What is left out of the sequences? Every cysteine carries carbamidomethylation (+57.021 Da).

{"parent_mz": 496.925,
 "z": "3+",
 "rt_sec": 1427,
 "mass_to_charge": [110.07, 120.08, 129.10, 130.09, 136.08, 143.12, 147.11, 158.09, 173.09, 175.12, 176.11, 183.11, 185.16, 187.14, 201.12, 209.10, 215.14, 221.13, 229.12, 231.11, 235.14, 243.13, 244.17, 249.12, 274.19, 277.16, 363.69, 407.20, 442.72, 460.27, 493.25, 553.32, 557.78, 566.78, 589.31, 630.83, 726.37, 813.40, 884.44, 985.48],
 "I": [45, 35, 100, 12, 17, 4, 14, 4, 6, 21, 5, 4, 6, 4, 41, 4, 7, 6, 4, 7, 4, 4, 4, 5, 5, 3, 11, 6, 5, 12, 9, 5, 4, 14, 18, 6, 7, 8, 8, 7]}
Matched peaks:
175.12 → y1+ +R
274.19 → y2+ +V
460.27 → y3+ +W
589.31 → y4+ +E
726.37 → y5+ +H
363.69 → y5++
813.40 → y6+ +S
407.20 → y6++
884.44 → y7+ +A
442.72 → y7++
985.48 → y8+ +T
493.25 → y8++
566.78 → y9++ +F
630.83 → y10++ +K
229.12 → b2+ +DL
158.09 → y1-NH3+
557.78 → y9-H2O++
201.12 → a2+
173.09 → internal-TA
221.13 → internal-FT-CO
231.11 → internal-FT-H2O
249.12 → internal-FT
110.07 → imm. H
120.08 → imm. F
Possible peptides:
#1 DLKFTASHEWVR	99%
Mods: none | Molecular formula: C68H101N19O19 | Intensity explained: 60% | Bonds covered: 10 of 11 | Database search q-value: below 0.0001 | From protein: Glycine cleavage system H protein (gcvH, B6ES34) | Protein positions: 4-15 | Measured neutral mass: 1487.753 Da | Stretches of unproven order: D1-L2

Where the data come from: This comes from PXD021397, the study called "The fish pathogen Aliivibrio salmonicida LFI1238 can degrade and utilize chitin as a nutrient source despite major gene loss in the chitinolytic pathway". Organism(s): Aliivibrio salmonicida LFI1238. Sample details: strain: LFI1238; medium: minimal medium with 1% beta-chitin as sole carbon source; time: mid-exponential phase. Digestion protease: trypsin. Data were collected with HCD fragmentation on Q Exactive.